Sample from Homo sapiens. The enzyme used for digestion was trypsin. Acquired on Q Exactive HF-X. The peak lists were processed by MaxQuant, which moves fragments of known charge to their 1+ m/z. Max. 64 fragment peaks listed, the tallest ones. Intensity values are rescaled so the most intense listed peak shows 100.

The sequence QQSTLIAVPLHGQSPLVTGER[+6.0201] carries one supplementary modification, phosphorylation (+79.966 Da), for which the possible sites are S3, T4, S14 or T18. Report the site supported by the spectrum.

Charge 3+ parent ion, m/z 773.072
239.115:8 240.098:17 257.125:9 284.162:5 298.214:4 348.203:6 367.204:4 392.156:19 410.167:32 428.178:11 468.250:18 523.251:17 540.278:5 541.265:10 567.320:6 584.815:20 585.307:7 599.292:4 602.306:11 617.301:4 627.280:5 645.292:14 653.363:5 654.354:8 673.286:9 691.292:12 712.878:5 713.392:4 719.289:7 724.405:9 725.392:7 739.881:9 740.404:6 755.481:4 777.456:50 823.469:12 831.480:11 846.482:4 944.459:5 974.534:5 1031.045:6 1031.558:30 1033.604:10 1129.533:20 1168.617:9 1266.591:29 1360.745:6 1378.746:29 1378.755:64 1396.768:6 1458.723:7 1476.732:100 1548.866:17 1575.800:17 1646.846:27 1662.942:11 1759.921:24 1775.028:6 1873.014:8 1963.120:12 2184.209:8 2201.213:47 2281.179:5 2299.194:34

It is S14, and not T18, that fits y4+ at 468.250, y5+ at 567.320 and y7+ at 777.456. Agreement with y11+ at 1266.591, y13+ at 1476.732 and y15+ at 1646.846 is found for S14 but not for T4. Checked against y11+ at 1266.591, y13+ at 1476.732 and y15+ at 1646.846: S14 fits, no fit for S3. site: S14 | peptide: QQSTLIAVPLHGQS[+79.9663]PLVTGER[+6.0201].

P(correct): 99%
Fragment matches: [(367.20, "y3+"), (468.25, "y4+"), (567.32, "y5+"), (284.16, "y5++"), (777.46, "y7+"), (944.46, "y8+"), (1129.53, "y10+"), (1266.59, "y11+"), (1476.73, "y13+"), (1575.80, "y14+"), (1646.85, "y15+"), (1759.92, "y16+"), (1873.01, "y17+"), (1031.05, "y19++"), (257.13, "b2+"), (846.48, "y8-H3PO4+"), (974.53, "y9-H3PO4+"), (1031.56, "y10-H3PO4+"), (1168.62, "y11-H3PO4+"), (584.82, "y11-H3PO4++"), (1378.76, "y13-H3PO4+"), (1458.72, "y13-H2O+"), (1548.87, "y15-H3PO4+"), (831.48, "y16-H3PO4++"), (1775.03, "y17-H3PO4+"), (1963.12, "y19-H3PO4+"), (239.12, "b2-H2O+"), (240.10, "b2-NH3+"), (428.18, "b4-NH3+"), (540.28, "b5-H2O+"), (541.27, "b5-NH3+"), (653.36, "b6-H2O+"), (724.41, "b7-H2O+"), (823.47, "b8-H2O+"), (1033.60, "b10-H2O+"), (298.21, "LIA internal"), (348.20, "PLH internal")]